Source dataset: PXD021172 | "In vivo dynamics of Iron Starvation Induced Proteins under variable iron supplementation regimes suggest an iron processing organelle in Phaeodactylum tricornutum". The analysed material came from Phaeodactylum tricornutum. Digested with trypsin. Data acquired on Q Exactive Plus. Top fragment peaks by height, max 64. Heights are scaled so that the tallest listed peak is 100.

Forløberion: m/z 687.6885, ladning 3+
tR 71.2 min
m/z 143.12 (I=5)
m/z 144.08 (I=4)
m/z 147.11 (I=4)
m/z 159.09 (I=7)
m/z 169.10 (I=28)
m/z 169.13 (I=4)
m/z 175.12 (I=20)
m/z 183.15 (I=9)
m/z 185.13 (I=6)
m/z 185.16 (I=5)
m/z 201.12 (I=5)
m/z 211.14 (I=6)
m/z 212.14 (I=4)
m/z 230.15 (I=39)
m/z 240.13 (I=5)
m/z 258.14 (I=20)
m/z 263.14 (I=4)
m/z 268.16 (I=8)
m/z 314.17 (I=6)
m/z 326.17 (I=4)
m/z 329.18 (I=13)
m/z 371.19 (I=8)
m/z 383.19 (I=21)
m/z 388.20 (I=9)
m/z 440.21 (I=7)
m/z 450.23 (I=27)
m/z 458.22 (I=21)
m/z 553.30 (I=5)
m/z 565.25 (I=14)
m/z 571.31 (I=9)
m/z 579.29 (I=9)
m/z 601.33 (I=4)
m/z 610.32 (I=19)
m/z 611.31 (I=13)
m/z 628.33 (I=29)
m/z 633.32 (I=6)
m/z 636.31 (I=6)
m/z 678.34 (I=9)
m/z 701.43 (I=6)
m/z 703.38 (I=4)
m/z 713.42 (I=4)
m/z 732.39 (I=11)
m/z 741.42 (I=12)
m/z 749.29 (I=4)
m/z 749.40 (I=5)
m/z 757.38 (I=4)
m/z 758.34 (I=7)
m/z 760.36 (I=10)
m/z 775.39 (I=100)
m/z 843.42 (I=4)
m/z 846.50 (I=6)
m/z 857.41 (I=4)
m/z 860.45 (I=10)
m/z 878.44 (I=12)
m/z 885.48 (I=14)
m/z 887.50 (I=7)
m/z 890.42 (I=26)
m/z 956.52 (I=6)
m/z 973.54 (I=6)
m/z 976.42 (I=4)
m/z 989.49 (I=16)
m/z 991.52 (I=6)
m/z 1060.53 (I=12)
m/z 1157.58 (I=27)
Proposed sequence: GLEAAKSQGSLDPSFARGNR (probable, 90%)
PTMs: none; Chemical formula: C86H141N29O30; Monoisotopic mass: 2060.0399 Da; Intensity explained: 16%; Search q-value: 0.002; Protein match: Pep3/Vps18/deep orange domain-containing protein (PHATR_44037, B5Y555); Location: 900-919; Taxon: Phaeodactylum tricornutum; Neutral mass: 2060.044 Da; Order not shown by the fragments: G1-A4, A5-S7, Q8-G9, S10-D12, P13-N19
Assignments:
ion	m/z
a2	143.12
y1	175.12
b7 2+	329.18
b4	371.19
b6-NH3	553.30
b12 2+	579.29
y11 2+	610.32
b18-NH3 2+	878.44
b12	1157.58